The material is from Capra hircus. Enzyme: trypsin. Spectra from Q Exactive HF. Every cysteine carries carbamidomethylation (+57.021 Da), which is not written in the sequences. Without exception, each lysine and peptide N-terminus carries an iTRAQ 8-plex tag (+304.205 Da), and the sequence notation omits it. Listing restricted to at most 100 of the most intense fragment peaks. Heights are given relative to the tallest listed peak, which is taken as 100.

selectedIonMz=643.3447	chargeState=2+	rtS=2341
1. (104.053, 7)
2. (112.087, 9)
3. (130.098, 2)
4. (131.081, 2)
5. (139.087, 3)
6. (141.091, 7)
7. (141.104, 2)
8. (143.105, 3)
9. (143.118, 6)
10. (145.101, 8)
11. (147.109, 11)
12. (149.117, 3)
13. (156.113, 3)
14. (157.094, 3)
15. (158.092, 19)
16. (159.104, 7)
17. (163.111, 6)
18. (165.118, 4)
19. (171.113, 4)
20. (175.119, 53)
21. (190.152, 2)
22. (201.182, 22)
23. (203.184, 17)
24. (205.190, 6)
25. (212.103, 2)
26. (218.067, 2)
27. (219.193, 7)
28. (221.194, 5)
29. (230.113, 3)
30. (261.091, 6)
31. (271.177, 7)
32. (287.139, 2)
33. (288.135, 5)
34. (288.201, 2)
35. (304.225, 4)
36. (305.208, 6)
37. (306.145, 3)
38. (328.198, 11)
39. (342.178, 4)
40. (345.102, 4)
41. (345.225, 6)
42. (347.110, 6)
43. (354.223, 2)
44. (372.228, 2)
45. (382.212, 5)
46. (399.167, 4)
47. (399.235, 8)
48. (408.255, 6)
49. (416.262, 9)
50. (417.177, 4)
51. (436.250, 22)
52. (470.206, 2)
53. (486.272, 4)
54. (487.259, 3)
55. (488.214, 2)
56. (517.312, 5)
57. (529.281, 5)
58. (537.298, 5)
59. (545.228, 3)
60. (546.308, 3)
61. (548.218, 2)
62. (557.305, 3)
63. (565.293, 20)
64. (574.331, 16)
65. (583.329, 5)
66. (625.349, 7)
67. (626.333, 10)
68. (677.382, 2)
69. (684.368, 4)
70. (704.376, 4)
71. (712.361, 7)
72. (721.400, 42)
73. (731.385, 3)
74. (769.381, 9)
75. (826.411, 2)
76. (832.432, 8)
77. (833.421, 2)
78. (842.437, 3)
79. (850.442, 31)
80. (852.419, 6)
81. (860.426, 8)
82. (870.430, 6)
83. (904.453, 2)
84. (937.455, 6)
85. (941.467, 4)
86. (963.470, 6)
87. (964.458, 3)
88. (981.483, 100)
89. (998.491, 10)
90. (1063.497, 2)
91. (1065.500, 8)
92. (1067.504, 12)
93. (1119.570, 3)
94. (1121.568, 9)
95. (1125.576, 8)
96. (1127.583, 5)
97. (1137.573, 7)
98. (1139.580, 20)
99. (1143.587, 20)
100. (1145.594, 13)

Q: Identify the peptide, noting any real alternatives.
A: MEFGTAGLR
Posterior probability: 99%

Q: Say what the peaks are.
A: Imm-M (104.053), Imm-R-NH3 (112.087), int GL-CO (143.118), y1-NH3 (158.092), int GL (171.113), y1 (175.119), int GTA-H2O (212.103), int GTA (230.113), y2-NH3 (271.177), int FGT-H2O (288.135), y2 (288.201), int FGT (306.145), y3-NH3 (328.198), y3 (345.225), y4-NH3 (399.235), a1 (408.255), y4 (416.262), b1 (436.250), y5 (517.312), a2 (537.298), y6-NH3 (557.305), b2 (565.293), y6 (574.331), a3 (684.368), y7-NH3 (704.376), b3 (712.361), y7 (721.400), b4 (769.381), y8-H2O (832.432), y8-NH3 (833.421), a5 (842.437), y8 (850.442), b5-H2O (852.419), b5 (870.430), b6 (941.467), b7 (998.491)

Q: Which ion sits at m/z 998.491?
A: mz=998.491; ion=b7; description=the first 7 residues (MEFGTAG), charge 1+

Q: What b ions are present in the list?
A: b1, b2, b3, b4, b5, b6 and b7.

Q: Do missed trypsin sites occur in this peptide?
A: No missed cleavages.